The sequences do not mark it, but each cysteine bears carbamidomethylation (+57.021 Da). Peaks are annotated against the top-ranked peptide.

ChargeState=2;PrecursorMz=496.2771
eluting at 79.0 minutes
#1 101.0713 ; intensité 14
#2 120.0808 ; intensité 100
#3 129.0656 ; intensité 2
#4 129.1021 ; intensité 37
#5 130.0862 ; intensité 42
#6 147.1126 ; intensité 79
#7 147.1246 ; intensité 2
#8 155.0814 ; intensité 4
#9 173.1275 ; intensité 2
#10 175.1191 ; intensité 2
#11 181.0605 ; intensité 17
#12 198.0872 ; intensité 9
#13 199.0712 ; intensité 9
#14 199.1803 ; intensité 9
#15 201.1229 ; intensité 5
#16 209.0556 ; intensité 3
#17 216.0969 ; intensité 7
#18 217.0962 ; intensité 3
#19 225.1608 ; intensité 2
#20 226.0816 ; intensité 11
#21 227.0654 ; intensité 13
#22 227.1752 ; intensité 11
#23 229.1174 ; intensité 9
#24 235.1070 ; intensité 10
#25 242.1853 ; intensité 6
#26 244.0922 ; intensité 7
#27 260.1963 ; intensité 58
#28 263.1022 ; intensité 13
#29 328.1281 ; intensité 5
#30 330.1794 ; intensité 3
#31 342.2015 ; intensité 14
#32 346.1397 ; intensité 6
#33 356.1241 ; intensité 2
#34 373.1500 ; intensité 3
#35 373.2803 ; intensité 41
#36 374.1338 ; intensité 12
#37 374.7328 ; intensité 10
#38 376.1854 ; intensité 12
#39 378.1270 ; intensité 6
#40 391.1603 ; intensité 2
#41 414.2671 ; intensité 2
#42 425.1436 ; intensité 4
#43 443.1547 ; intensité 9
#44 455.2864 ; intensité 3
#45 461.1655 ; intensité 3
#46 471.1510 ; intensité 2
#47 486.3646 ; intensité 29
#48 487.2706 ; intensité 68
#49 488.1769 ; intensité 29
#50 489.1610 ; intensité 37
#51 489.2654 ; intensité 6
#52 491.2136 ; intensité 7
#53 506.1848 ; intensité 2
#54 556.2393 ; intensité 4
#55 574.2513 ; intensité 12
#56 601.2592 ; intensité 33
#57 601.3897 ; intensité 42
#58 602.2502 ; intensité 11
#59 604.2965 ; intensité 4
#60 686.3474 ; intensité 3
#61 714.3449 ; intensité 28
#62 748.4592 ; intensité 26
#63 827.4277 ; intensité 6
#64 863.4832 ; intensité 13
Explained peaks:
y1 +K	147.1126
y2 +L	260.1963
y3 +L	373.2803
y4 +I	486.3646
y5 +D	601.3897
y6 +F	748.4592
y6++	374.7328
y7 +D	863.4832
b2 +QD	244.0922
b3 +F	391.1603
b4 +D	506.1848
y1-H2O	129.1021
y1-NH3	130.0862
y2-H2O	242.1853
b2-H2O	226.0816
b2-NH3	227.0654
b3-H2O	373.1500
b3-NH3	374.1338
b4-H2O	488.1769
b4-NH3	489.1610
b5-H2O	601.2592
b5-NH3	602.2502
b6-H2O	714.3449
b7-H2O	827.4277
a1	101.0713
a2	216.0969
p-H2O++	487.2706
int(IL-CO)	199.1803
int(DI-CO)	201.1229
int(IL)	227.1752
int(DI)	229.1174
int(DF-CO)	235.1070
int(DF)	263.1022
int(DIL)	342.2015
int(FDI)	376.1854
int(DFD)	378.1270
int(DILL)	455.2864
int(DFDI)	491.2136
imm(F)	120.0808
Best hit: QDFDILLK [almost certain]
Matched intensity: 88%; Bonds covered: 7 of 7; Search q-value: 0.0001; Observed mass: 990.540 Da; Residues whose order the peaks leave open: none

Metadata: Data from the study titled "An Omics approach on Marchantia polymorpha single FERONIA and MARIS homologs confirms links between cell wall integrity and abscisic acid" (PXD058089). Origin (species): Marchantia polymorpha. Recorded for this sample: run type: fraction series; material: thallus with rhizoids; pooled conditions: Tak-1, Tak-2, Mpfer-1, Mpmri-1; extract: strong cation exchange fractionation; fraction: SCX fraction 5. The protease used was trypsin. Instrument: Q Exactive Plus; fragmentation: HCD.